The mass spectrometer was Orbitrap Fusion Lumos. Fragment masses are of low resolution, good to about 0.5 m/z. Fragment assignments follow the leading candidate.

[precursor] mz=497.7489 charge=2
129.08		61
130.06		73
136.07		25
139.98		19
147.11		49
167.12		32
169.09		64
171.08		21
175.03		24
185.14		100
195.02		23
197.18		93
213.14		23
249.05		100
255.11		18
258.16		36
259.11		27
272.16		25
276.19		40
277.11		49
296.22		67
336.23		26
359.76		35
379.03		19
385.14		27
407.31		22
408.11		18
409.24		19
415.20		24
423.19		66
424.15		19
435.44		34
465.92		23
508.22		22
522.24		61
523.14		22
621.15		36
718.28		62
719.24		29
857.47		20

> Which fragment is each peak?
147.11 y1 +K | 276.19 y2 +E | 423.19 y3 +F | 522.24 y4 +V | 621.15 y5 +V | 718.28 y6 +P | 359.76 y6(2+) | 277.11 b2 +M(+15.99)E | 129.08 y1-H2O | 249.05 a2 | 424.15 y3+i | 523.14 y4+i

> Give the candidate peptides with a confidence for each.
M(+15.99)EPVVFEK 0.99